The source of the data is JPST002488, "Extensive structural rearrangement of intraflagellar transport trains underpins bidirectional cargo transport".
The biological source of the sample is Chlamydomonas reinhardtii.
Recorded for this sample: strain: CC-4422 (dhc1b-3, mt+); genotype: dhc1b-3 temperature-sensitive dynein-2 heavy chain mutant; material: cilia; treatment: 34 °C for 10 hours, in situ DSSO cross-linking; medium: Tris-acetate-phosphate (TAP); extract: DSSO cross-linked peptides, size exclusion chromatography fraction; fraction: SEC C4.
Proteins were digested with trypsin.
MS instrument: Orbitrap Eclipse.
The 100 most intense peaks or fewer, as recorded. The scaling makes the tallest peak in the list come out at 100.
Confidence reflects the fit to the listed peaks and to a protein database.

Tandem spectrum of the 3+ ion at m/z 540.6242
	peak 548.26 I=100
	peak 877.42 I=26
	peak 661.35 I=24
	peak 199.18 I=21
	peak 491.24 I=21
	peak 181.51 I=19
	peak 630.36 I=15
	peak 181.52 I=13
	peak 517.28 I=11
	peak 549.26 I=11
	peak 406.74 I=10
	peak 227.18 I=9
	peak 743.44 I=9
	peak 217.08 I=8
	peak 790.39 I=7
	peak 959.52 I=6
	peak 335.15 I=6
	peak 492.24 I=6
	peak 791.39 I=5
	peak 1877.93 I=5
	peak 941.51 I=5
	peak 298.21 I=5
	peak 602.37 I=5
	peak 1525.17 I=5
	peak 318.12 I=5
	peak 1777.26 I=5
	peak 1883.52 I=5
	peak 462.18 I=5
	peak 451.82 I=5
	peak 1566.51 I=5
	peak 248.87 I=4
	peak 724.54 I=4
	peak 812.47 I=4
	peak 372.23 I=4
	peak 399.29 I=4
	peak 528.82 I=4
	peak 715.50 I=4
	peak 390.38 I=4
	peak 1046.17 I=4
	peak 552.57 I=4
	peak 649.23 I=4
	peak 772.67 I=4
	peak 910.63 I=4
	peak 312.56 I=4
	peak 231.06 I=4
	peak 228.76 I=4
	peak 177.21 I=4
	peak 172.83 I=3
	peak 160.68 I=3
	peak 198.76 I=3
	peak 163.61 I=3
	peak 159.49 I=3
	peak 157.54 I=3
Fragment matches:
- y(2), 335.15
- y(4), 491.24
- y(5), 548.26
- y(6), 661.35
- y(7), 790.39
- y(8), 877.42
- b(2), 227.18
- b(3), 298.21
- b(7), 630.36
- b(8), 743.44
- b(10), 959.52
- y(2)-NH3, 318.12
- b(9)-H2O, 812.47
- b(10)-H2O, 941.51
- a(2), 199.18
- a(7), 602.37
- int. SE, 217.08
- y(4) isotope, 492.24
- y(5) isotope, 549.26
- y(7) isotope, 791.39
Peptide: IIAAGGFLSEIGGVC(cam)R [99%]
Modified residues: carbamidomethylation on C15
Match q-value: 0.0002
Measured neutral mass: 1618.851 Da